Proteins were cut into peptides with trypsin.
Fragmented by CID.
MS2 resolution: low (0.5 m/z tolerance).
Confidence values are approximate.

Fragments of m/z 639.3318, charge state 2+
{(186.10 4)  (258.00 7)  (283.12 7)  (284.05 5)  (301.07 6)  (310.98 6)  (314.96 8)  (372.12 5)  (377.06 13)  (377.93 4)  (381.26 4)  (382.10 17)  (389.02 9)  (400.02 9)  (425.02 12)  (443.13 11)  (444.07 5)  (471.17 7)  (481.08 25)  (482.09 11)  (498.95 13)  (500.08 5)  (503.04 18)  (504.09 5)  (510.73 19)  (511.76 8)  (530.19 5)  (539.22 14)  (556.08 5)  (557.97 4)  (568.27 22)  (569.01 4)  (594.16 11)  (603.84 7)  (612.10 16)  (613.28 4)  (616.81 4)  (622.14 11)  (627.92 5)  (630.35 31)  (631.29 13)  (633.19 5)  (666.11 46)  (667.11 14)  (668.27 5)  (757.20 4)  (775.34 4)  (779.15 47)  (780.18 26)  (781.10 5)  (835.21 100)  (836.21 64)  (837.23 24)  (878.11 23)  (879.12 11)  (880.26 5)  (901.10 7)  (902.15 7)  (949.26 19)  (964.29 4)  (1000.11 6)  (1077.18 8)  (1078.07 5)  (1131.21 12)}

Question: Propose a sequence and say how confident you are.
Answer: AADGKPFVDVMK
ID confidence: confident, 99%

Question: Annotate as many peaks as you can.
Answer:
y3: 377.06
y7: 835.21
y9^2: 510.73
y10^2: 568.27
y11^2: 603.84
b3: 258.00
b4: 314.96
b5: 443.13
b9: 901.10
b11: 1131.21
b5-H2O: 425.02
parent-H2O^2: 630.35
y3+i: 377.93
y7+i: 836.21

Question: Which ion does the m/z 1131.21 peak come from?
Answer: m/z 1131.21 is due to b11, that is, the first 11 residues (AADGKPFVDVM), charge 1+.

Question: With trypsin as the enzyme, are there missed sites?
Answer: Count: 0.

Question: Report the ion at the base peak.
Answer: The peak at m/z 835.21 is assigned to y7, which represents the last 7 residues (PFVDVMK), charge 1+.

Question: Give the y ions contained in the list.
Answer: y3, y7, y9, y10 and y11.